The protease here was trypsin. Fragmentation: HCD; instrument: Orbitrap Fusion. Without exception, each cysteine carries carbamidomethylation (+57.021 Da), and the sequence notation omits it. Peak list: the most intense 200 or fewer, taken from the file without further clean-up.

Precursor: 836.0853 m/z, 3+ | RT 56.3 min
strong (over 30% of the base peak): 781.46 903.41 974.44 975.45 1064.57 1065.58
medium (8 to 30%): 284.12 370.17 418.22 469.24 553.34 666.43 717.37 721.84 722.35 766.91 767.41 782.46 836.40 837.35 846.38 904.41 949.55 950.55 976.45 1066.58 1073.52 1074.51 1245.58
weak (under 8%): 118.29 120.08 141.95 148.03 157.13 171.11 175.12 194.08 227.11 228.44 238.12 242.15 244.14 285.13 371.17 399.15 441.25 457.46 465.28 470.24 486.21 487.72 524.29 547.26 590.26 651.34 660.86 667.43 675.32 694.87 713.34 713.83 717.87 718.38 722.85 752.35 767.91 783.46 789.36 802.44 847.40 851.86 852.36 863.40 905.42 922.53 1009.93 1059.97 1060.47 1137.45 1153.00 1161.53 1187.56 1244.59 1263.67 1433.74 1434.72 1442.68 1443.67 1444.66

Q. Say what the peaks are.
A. VA internal at 171.11, y1 at 175.12, b2-17 at 227.11, b2 at 244.14, DPA internal at 284.12, DPA internal M+1 at 285.13, PTGN internal at 370.17, PTGN internal M+1 at 371.17, DPAD internal at 399.15, y3 at 418.22, PTGNV internal at 469.24, y9(2+) at 487.72, b10-17(2+) at 524.29, y4 at 547.26, b5 at 553.34, b13-18(2+) at 651.34, b6 at 666.43, b6 M+1 at 667.43, y5 at 675.32, y14-17(2+) at 713.34, b14(2+) at 717.37, b14(2+) M+1 at 717.87, y14(2+) at 721.84, y14(2+) M+1 at 722.35, y14(2+) M+2 at 722.85, b15(2+) at 766.91, b15(2+) M+1 at 767.41, b15(2+) M+2 at 767.91, b7 at 781.46, b7 M+1 at 782.46, b7 M+2 at 783.46, y6 at 789.36, b16(2+) at 802.44, y7 at 846.38, y17(2+) at 863.40, y8 at 903.41, y8 M+1 at 904.41, y8 M+2 at 905.42, b9 at 949.55, b9 M+1 at 950.55, y9 at 974.44, y9 M+1 at 975.45, y9 M+2 at 976.45, b10 at 1064.57, b10 M+1 at 1065.58, b10 M+2 at 1066.58, y10 at 1073.52, y10 M+1 at 1074.51, y11 at 1187.56, y12 at 1244.59, b14 at 1433.74, y14 at 1442.68

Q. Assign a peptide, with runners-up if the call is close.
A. {"SRPVILDPADPTGNVAGGNQEGWR": 0.99}